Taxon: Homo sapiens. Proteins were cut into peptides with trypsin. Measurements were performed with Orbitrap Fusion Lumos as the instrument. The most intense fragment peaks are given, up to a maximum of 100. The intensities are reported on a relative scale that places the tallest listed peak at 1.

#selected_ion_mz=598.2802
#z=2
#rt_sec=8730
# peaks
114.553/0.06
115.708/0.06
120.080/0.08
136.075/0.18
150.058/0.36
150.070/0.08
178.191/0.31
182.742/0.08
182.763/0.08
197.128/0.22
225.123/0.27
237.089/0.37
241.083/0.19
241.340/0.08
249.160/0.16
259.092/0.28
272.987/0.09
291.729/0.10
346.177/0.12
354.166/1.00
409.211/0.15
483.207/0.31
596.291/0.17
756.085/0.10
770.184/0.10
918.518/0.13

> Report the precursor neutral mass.
Mass (neutral) 1194.546 Da, computed as (m/z − 1.00728) × 2.

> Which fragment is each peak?
150.06 y1 +M, 237.09 y2 +S, 225.12 b2 +(-17.03)-QI, 354.17 b3 +E, 483.21 b4 +E, 596.29 b5 +L, 197.13 a2, 241.08 internal EE-H2O, 259.09 internal EE, 136.08 imm Y

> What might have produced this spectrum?
(-17.03)-QIEELYSISM, confident, 99%

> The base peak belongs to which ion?
Identity of m/z 354.166: b3 - the first 3 residues (QIE), charge 1+.

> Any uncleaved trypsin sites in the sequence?
No.